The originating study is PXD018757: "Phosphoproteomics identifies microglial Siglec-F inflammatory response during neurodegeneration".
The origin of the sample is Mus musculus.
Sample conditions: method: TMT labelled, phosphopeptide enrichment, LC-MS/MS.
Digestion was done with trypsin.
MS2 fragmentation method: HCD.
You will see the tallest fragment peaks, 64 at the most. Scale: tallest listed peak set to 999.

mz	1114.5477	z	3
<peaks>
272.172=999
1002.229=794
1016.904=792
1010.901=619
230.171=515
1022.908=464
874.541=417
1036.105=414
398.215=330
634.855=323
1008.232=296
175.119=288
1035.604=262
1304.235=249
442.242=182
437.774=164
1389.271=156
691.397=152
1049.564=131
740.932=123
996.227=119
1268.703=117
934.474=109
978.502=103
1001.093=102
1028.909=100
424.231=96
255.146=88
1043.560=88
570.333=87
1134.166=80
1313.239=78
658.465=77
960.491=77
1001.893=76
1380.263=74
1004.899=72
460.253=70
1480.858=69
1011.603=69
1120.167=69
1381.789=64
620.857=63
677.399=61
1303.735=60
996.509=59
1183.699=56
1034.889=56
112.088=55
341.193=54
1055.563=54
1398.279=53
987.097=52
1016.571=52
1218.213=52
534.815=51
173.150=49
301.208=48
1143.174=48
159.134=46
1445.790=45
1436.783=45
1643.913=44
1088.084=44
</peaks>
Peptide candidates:
1. (tmt)-AK(tmt)TDHGAEIVYK(tmt)S(ph)PVVS(ph)GDTS(ph)PR (95%)
Calculated mass: 3340.6115 Da; Matched intensity: 45%; Bonds covered: 13 of 22; Precursor neutral mass: 3340.621 Da
Fragment annotation:
<peaks>
272.172=999 y2
1002.229=794 unknown
1016.904=792 unknown
1010.901=619 unknown
230.171=515 tag ion
1022.908=464 unknown
874.541=417 b4
1036.105=414 b13-H3PO4++ M+1
398.215=330 unknown
634.855=323 b8++
1008.232=296 unknown
175.119=288 y1
1035.604=262 b13-H3PO4++
1304.235=249 unknown
442.242=182 y4-H3PO4
437.774=164 b4++
1389.271=156 unknown
691.397=152 b9++
1049.564=131 unknown
740.932=123 b10++
996.227=119 unknown
1268.703=117 b8
934.474=109 unknown
978.502=103 unknown
1001.093=102 b12++
1028.909=100 unknown
424.231=96 unknown
255.146=88 y2-NH3
1043.560=88 unknown
570.333=87 b7++
1134.166=80 unknown
1313.239=78 unknown
658.465=77 b2
960.491=77 unknown
1001.893=76 unknown
1380.263=74 unknown
1004.899=72 unknown
460.253=70 unknown
1480.858=69 b10
1011.603=69 b5
1120.167=69 unknown
1381.789=64 b9
620.857=63 unknown
677.399=61 unknown
1303.735=60 unknown
996.509=59 unknown
1183.699=56 unknown
1034.889=56 unknown
112.088=55 imm R-NH3
341.193=54 y3-H3PO4
1055.563=54 unknown
1398.279=53 unknown
987.097=52 unknown
1016.571=52 unknown
1218.213=52 unknown
534.815=51 b6++
173.150=49 unknown
301.208=48 b1
1143.174=48 unknown
159.134=46 unknown
1445.790=45 unknown
1436.783=45 unknown
1643.913=44 b11
1088.084=44 unknown
</peaks>